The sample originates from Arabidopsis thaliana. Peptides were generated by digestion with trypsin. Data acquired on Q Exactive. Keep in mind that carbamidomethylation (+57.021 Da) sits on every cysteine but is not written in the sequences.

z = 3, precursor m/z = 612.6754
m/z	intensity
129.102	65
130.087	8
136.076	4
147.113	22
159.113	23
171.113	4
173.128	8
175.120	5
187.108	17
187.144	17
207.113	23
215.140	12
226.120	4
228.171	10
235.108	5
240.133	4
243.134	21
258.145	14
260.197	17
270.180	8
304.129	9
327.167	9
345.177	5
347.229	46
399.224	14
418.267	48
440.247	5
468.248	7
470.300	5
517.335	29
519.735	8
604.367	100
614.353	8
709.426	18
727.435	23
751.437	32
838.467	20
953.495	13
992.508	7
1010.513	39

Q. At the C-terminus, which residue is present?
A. Lysine, K.

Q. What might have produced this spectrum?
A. VKIEIGSVGDSFSVASLK
How sure: secure

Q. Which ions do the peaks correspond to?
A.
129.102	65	y1-H2O+
130.087	8	y1-NH3+
136.076	4	unknown
147.113	22	y1+
159.113	23	internal-SV-CO
171.113	4	internal-IG
173.128	8	unknown
175.120	5	unknown
187.108	17	internal-SV
187.144	17	unknown
207.113	23	internal-SF-CO
215.140	12	internal-IE-CO
226.120	4	unknown
228.171	10	b2+
235.108	5	internal-SF
240.133	4	internal-IGS-H2O
243.134	21	internal-IE
258.145	14	internal-IGS
260.197	17	y2+
270.180	8	unknown
304.129	9	unknown
327.167	9	unknown
345.177	5	internal-SVAS
347.229	46	y3+
399.224	14	unknown
418.267	48	y4+
440.247	5	unknown
468.248	7	y9-H2O++
470.300	5	b4+
517.335	29	y5+
519.735	8	unknown
604.367	100	y6+
614.353	8	unknown
709.426	18	b7-H2O+
727.435	23	b7+
751.437	32	y7+
838.467	20	y8+
953.495	13	y9+
992.508	7	y10-H2O+
1010.513	39	y10+

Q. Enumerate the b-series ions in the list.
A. b2, b4 and b7.